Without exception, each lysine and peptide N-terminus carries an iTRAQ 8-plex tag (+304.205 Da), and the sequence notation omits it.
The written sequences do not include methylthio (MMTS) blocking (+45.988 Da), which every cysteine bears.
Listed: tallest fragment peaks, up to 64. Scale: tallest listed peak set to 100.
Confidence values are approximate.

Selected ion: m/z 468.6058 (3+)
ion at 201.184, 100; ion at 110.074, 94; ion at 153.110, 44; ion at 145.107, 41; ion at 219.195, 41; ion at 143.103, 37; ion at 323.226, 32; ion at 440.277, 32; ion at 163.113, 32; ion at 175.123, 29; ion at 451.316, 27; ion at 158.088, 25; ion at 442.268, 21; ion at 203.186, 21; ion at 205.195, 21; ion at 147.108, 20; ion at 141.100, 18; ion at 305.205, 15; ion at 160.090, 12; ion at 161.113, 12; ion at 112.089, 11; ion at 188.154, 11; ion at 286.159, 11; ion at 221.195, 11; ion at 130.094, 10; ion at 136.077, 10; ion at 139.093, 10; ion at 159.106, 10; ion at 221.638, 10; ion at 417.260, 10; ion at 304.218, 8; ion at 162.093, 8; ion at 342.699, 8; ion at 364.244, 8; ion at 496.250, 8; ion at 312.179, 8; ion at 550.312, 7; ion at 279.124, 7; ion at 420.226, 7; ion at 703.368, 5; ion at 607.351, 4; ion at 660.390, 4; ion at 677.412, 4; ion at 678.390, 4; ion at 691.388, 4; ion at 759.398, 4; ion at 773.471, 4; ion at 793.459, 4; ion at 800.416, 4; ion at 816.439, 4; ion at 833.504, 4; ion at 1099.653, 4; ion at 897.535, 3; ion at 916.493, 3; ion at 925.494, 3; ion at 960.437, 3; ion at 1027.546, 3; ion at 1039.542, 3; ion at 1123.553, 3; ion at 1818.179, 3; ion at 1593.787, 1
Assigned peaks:
- 833.504: y(6)
- 417.260: y(6)^2
- 442.268: b(1)
- 221.638: b(1)^2
- 286.159: b(2)^2
- 342.699: b(3)^2
- 110.074: imm(H)
First choice: HELIEFRR (0.75)

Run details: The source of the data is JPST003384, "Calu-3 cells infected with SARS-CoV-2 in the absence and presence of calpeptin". Source species: Homo sapiens. Sample details: strain: Calu-3; material: cells. Proteolysis: trypsin. Source instrument: TripleTOF 5600.